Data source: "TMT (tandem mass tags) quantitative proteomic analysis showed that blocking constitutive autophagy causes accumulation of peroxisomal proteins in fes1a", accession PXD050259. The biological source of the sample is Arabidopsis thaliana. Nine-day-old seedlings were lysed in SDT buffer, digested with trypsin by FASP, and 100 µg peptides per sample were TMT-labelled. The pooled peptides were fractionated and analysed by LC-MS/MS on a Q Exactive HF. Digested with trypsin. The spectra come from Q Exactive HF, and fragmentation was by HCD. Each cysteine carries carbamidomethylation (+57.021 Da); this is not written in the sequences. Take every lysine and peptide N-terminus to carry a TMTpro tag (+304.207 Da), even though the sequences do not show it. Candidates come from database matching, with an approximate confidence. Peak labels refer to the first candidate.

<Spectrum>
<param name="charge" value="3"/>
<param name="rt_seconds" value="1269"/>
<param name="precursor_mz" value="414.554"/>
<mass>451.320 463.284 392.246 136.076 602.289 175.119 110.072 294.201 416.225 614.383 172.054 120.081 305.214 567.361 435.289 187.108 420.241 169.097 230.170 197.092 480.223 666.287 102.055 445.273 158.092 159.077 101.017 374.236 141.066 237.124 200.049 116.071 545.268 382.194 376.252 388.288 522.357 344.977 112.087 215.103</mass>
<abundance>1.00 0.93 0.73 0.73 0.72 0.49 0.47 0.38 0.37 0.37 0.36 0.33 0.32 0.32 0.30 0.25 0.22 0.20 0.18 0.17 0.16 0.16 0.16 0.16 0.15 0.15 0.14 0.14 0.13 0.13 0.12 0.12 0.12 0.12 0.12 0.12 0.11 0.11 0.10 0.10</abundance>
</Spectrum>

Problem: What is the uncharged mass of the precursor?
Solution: Mass (neutral) 1240.640 Da, computed as (m/z − 1.00728) × 3.

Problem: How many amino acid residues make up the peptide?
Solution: It contains 9 residues.

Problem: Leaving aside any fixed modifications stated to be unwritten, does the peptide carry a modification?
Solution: Yes, the following: oxidation on M7.

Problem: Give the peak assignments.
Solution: imm(E) = 102.055, imm(R-NH3) = 112.087, y1-NH3 = 158.092, y1 = 175.119, whole tag = 305.214, b1 = 392.246, y4-CH4SO = 416.225, a2 = 435.289, b2-H2O = 445.273, b2 = 463.284, y4 = 480.223, y5-CH4SO = 545.268, y6-CH4SO = 602.289, y6 = 666.287

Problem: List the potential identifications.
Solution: SAIGEGM[Oxidation]TR (very high, 99%)

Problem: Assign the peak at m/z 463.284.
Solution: m/z 463.284: b2, the first 2 residues (SA), charge 1+.

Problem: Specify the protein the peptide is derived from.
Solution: V-type proton ATPase subunit B2 (VHA-B2, Q9SZN1), residues 381 to 389; it is shared, with other genes numbering 8.

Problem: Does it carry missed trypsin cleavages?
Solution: None.